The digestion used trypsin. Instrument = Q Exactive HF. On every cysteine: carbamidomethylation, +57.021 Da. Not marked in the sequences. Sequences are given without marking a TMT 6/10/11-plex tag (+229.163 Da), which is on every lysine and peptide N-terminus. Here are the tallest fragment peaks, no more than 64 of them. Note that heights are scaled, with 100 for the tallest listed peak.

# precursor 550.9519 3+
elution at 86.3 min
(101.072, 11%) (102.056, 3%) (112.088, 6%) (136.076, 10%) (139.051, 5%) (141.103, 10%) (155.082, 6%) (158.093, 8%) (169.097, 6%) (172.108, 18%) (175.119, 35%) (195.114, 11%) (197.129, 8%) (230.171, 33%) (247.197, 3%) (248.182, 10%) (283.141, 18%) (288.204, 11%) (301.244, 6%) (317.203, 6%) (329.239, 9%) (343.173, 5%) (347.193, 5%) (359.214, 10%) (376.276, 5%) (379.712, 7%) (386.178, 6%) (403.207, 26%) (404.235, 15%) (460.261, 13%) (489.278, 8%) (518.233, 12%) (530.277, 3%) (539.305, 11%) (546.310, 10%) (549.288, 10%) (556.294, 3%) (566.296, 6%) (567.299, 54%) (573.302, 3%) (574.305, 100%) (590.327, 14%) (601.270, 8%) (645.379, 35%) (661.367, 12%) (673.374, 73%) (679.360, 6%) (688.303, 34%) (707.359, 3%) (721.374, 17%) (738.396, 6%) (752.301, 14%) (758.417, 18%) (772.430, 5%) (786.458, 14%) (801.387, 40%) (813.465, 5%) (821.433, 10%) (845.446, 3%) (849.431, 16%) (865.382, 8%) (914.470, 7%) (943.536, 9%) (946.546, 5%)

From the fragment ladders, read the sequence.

For precursor m/z 550.9519 and charge 3+: neutral mass 1649.834 Da.

From the C-terminus, the y series, with water plus one proton (19.018) as its origin:
y1 175.119: +156.101 = R
y3 403.207: +228.088 = possibly M + P, or N + N (order not shown)
y4 518.233: +115.026 = D
y6 752.301: +234.068 = possibly M(+15.99) + S (order not shown)
y7 865.382: +113.081 = L/I
Step from the last y ion to MH+: 785.46 = residues left unassigned

Reading the b ions from the N-terminus, with a proton (1.007) as the start:
b1 359.214: +358.207 = E with the terminal +229.16
b2 460.261: +101.047 = T
b3 574.305: +114.044 = N
b4 673.374: +99.069 = V
b5 786.458: +113.084 = L/I

That gives ETNVLL[234.068]D[228.088]R; these steps do not settle the rest. L stands for leucine or isoleucine, which have the same mass.

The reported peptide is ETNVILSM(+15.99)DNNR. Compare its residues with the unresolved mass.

SM(+15.99) weighs 234.067, for the gap of 234.068.
NN weighs 228.086, for the gap of 228.088.
Peptide mass: 1649.825 Da (calculated).

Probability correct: 0.99
Interpreted peaks:
102.06: immonium E
112.09: immonium R-NH3
158.09: y_1-NH3
175.12: y_1
230.17: cleaved tag
359.21: b_1
386.18: y_3-NH3
403.21: y_3
460.26: b_2
518.23: y_4
546.31: a_3
556.29: b_3-H2O
574.31: b_3
601.27: y_5-CH4SO
645.38: a_4
673.37: b_4
688.30: y_6-CH4SO
752.30: y_6
786.46: b_5
801.39: y_7-CH4SO
865.38: y_7
914.47: y_8-CH4SO